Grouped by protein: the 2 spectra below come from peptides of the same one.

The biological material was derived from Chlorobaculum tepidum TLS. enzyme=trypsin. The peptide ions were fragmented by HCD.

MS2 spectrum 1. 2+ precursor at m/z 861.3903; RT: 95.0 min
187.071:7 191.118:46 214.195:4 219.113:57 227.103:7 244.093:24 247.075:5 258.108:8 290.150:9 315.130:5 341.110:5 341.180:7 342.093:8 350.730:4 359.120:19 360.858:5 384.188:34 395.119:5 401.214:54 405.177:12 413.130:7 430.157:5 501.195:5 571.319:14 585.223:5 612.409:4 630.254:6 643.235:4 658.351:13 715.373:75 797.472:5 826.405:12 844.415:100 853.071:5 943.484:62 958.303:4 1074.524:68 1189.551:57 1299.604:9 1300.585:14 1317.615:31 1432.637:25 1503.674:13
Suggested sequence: FAADQDMVEGSGLPER
Probability: 0.99
Marked peaks: y8+ 844.415; y7+ 715.373; y10+ 1074.524; y9+ 943.484; y11+ 1189.551; b2+ 219.113; y3+ 401.214; a2+ 191.118; y3-NH3+ 384.188; y12+ 1317.615; y13+ 1432.637; internal-DQ 244.093; internal-DQD 359.120; y5+ 571.319; y12-NH3+ 1300.585; y14+ 1503.674; y6+ 658.351; y8-H2O+ 826.405; b4+ 405.177; b3+ 290.150; y12-H2O+ 1299.604; internal-AAD 258.108; internal-AD 187.071; internal-PE 227.103; b6-H2O+ 630.254; internal-DM 247.075; internal-ADQ 315.130; internal-ADQD 430.157

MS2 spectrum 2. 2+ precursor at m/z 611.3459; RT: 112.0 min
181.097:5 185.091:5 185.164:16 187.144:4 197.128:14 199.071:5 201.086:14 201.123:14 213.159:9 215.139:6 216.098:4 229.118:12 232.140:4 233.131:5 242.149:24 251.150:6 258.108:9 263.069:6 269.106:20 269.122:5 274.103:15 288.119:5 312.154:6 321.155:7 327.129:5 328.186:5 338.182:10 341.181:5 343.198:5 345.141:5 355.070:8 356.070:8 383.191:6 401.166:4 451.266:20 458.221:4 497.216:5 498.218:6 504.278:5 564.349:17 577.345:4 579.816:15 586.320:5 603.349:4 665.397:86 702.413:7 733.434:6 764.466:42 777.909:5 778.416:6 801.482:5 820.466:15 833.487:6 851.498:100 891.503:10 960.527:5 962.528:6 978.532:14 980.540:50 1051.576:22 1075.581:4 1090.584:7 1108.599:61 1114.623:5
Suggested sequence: LGAESVTILYR
Probability: 0.99
Marked peaks: y7+ 851.498; y5+ 665.397; y10+ 1108.599; y8+ 980.540; y6+ 764.466; b3+ 242.149; y9+ 1051.576; y3+ 451.266; y4+ 564.349; internal-AE 201.086; internal-VT 201.123; internal-TI-H2O 197.128; y2+ 338.182; internal-GAE 258.108; y2-NH3+ 321.155; y10-H2O+ 1090.584; y8-H2O+ 962.528; y7-H2O+ 833.487; internal-TI 215.139; internal-AES 288.119; internal-GAES 345.141; internal-TI-CO 187.144; b5+ 458.221

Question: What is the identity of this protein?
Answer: Glutamate synthase, small subunit, putative (CT0282, Q8KFP0).

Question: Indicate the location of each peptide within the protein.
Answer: FAADQDMVEGSGLPER (101-116), LGAESVTILYR (273-283).

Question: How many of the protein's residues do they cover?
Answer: The protein has 582 residues and they cover 27 of them (5%).